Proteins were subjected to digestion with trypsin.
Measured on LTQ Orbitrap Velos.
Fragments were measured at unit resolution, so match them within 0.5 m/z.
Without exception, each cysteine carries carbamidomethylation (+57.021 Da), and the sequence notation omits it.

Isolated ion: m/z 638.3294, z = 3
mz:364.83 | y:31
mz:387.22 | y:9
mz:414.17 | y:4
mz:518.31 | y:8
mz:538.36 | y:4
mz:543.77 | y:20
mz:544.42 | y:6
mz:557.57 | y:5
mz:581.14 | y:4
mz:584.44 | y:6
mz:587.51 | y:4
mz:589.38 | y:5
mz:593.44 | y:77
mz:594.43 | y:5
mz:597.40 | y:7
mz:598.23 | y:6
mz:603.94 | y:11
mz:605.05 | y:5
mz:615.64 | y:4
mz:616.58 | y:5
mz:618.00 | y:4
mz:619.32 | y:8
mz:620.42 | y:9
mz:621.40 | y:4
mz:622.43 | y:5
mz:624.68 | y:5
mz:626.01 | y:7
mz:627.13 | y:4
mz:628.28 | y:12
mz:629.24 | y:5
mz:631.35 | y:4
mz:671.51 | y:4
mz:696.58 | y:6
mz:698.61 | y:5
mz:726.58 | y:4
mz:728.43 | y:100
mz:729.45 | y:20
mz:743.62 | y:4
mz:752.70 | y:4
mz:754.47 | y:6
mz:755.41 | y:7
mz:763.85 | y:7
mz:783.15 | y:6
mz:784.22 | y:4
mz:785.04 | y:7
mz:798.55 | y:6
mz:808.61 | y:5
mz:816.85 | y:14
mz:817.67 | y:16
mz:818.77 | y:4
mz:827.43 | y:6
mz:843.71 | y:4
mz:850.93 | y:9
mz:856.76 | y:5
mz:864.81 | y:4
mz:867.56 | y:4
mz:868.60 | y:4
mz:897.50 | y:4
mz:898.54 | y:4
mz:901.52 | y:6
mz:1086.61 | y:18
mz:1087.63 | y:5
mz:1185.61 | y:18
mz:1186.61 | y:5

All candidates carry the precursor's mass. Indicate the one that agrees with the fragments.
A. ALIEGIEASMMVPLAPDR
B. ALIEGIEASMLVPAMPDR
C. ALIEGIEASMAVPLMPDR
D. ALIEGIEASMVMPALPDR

C, i.e. ALIEGIEASMAVPLMPDR.

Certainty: 0.99
Matched peaks:
387.22 → y3
518.31 → y4
631.35 → y5
728.43 → y6
364.83 → y6^2
827.43 → y7
898.54 → y8
808.61 → y15^2
597.40 → b6
726.58 → b7
1086.61 → b11
543.77 → b11^2
1185.61 → b12
593.44 → b12^2
729.45 → y6+i
1087.63 → b11+i
1186.61 → b12+i